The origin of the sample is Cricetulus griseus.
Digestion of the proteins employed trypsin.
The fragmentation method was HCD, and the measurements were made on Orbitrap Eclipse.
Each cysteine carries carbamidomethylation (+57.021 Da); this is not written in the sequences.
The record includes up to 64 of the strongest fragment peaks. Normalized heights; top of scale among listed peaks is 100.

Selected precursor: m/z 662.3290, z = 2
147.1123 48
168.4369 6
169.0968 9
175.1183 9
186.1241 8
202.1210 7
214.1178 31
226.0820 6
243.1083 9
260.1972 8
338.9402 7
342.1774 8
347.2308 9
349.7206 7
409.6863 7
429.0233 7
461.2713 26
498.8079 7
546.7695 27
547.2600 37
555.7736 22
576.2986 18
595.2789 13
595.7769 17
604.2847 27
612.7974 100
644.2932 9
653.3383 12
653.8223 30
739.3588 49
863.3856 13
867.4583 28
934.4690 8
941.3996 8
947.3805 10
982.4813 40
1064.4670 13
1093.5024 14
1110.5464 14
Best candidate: VNQDKYDNSLK
Match probability: 99%
Close rivals: none
Modified residues: none; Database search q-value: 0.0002; Order taken from the database: none
Fragment assignments: [(612.7974, "y10^2"), (739.3588, "y6"), (147.1123, "y1"), (982.4813, "y8"), (547.2600, "y9-NH3^2"), (214.1178, "b2"), (653.8223, "parent-NH3^2"), (867.4583, "y7"), (604.2847, "y10-NH3^2"), (546.7695, "y9-H2O^2"), (461.2713, "y4"), (555.7736, "y9^2"), (576.2986, "y5"), (1093.5024, "y9-NH3"), (1110.5464, "y9"), (1064.4670, "b9"), (863.3856, "b7"), (243.1083, "NQ internal"), (347.2308, "y3"), (342.1774, "b3"), (260.1972, "y2"), (186.1241, "a2")]